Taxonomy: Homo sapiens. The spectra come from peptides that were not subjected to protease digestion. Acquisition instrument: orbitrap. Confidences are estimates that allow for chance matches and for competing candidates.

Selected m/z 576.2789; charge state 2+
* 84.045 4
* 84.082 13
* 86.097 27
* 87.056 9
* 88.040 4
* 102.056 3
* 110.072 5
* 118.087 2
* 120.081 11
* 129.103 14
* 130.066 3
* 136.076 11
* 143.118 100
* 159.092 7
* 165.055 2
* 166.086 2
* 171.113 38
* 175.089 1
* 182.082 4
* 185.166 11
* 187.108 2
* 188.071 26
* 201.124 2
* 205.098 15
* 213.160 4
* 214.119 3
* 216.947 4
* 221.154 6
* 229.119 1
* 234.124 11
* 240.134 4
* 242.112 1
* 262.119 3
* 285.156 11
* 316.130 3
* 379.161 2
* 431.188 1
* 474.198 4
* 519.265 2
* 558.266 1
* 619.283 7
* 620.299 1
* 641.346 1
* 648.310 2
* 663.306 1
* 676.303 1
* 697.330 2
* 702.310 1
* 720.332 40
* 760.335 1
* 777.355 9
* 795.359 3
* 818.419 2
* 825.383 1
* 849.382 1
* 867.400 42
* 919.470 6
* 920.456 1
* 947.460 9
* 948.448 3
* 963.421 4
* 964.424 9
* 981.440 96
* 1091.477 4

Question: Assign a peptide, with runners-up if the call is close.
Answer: AVNFTREEW 99%

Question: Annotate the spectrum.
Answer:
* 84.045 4 immonium E-H2O
* 84.082 13 unknown
* 86.097 27 unknown
* 87.056 9 immonium N
* 88.040 4 unknown
* 102.056 3 immonium E
* 110.072 5 unknown
* 118.087 2 unknown
* 120.081 11 immonium F
* 129.103 14 unknown
* 130.066 3 unknown
* 136.076 11 unknown
* 143.118 100 a2
* 159.092 7 immonium W
* 165.055 2 unknown
* 166.086 2 unknown
* 171.113 38 b2
* 175.089 1 unknown
* 182.082 4 unknown
* 185.166 11 unknown
* 187.108 2 unknown
* 188.071 26 unknown
* 201.124 2 unknown
* 205.098 15 y1
* 213.160 4 unknown
* 214.119 3 internal VN
* 216.947 4 unknown
* 221.154 6 unknown
* 229.119 1 unknown
* 234.124 11 internal NF-CO
* 240.134 4 unknown
* 242.112 1 unknown
* 262.119 3 internal NF
* 285.156 11 b3
* 316.130 3 y2-H2O
* 379.161 2 unknown
* 431.188 1 unknown
* 474.198 4 unknown
* 519.265 2 internal NFTR
* 558.266 1 unknown
* 619.283 7 y4
* 620.299 1 unknown
* 641.346 1 unknown
* 648.310 2 unknown
* 663.306 1 unknown
* 676.303 1 unknown
* 697.330 2 unknown
* 702.310 1 unknown
* 720.332 40 y5
* 760.335 1 unknown
* 777.355 9 unknown
* 795.359 3 unknown
* 818.419 2 b7
* 825.383 1 unknown
* 849.382 1 y6-H2O
* 867.400 42 y6
* 919.470 6 a8
* 920.456 1 unknown
* 947.460 9 b8
* 948.448 3 unknown
* 963.421 4 unknown
* 964.424 9 y7-NH3
* 981.440 96 y7
* 1091.477 4 unknown